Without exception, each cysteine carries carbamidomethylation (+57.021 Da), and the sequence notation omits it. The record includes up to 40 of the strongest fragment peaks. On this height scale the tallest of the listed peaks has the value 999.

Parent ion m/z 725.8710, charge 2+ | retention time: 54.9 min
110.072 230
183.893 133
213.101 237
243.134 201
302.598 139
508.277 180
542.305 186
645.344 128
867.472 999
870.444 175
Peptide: [-17.0265]-QILENPQHPYTK, 90%
Modified residues: cyclisation to pyroglutamate on the N-terminus
Formula: C66H99N17O20
Theoretical neutral mass: 1449.7252 Da
Mass error: +1.5 ppm
Matched intensity: 27%
Cleavages seen: 3 of 11
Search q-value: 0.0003
Protein: ABC transporter ATP-binding protein (NMQ05_11845, A0ACD4B2I8)
Residues: 249-260
Precursor neutral mass: 1449.727 Da
Residues the ladder does not order: Q1-N5, P6-Q7, P9-K12
Matched peaks: y4 = 508.277, y5 +H = 645.344, y7 +PQ = 870.444, H immonium = 110.072

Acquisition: Species sampled: Microbacterium sp. The sample: strain: Viu2A. The peptides come from proteins digested with trypsin. Analysis was carried out on Q Exactive HF.